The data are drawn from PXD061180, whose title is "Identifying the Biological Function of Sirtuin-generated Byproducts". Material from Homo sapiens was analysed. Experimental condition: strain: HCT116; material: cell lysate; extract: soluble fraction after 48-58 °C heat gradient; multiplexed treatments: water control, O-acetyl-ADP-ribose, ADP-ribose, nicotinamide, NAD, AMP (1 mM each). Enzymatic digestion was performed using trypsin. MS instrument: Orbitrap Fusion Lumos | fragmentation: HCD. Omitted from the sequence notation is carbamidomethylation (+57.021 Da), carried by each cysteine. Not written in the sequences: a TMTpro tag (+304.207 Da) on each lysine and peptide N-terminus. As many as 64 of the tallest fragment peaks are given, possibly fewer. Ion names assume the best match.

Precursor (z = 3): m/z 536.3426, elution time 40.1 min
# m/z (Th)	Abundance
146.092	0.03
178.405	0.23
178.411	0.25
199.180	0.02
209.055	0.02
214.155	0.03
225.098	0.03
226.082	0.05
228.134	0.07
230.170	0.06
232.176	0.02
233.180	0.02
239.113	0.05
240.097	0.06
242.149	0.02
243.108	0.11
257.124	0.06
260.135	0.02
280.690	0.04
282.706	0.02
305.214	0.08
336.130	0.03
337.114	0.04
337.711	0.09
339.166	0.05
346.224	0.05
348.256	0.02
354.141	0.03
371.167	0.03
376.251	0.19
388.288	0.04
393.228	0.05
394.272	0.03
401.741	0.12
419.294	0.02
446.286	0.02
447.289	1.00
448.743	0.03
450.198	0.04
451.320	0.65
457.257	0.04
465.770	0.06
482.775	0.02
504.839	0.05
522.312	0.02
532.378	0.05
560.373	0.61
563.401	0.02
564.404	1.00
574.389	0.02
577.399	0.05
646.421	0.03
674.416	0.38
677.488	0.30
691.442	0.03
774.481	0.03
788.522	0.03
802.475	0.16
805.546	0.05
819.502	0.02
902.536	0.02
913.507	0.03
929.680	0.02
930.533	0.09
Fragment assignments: y1 (451.320); y2 (564.404); y2(2+) (282.706); y3 (677.488); y4 (805.546); b1 (376.251); b2 (447.289); b3 (560.373); b4 (674.416); b5 (802.475); b6 (930.533); y4-NH3 (788.522); b6-NH3 (913.507); a1 (348.256); a2 (419.294); a3 (532.378); a4 (646.421); a5 (774.481); a6 (902.536); internal QI-CO (214.155); internal LN (228.134); internal QI (242.149); internal NQ (243.108); internal QQ (257.124); internal NQQ (371.167); cleaved tag (305.214)
Peptide call: AALNQQILK
Estimated confidence: confident, 99%
Chemical formula: C60[13C]14H129N15[15N]4O19 | Theoretical neutral mass: 1606.0063 Da | Mass error: -0.2 ppm | Explained intensity: 73% | Cleavages seen: 8 of 8 | Neutral mass: 1606.006 Da | Order not fixed by the main ion series: none